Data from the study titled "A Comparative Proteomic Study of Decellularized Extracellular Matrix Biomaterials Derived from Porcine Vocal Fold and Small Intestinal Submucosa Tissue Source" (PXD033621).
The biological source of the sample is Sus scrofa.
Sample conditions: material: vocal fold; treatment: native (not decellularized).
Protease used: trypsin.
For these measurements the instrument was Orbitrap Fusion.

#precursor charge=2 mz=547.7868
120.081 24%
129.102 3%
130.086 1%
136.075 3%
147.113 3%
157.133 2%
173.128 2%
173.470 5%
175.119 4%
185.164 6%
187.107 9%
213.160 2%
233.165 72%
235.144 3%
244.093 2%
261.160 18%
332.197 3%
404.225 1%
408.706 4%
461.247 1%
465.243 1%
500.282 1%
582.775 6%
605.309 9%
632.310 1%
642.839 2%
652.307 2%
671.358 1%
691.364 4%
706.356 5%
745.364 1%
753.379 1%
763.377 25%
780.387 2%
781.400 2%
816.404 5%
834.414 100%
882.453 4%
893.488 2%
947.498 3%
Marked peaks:
175.119  y1 +R
605.309  y5
706.356  y6 +T
763.377  y7 +G
834.414  y8 +A
947.498  y9 +I
261.160  b2 +FI
332.197  b3 +A
745.364  y7-H2O
816.404  y8-H2O
408.706  y8-H2O++
465.243  y9-H2O++
233.165  a2
185.164  internal LV-CO
213.160  internal LV
120.081  imm F
Candidates, best first:
1. FIAGTGC[Carboxymethyl]LVR [99%]
Modified residues: carboxymethylation on C7
Calculated mass: 1093.5590 Da
Intensity explained: 81%
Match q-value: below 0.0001
Precursor neutral mass: 1093.559 Da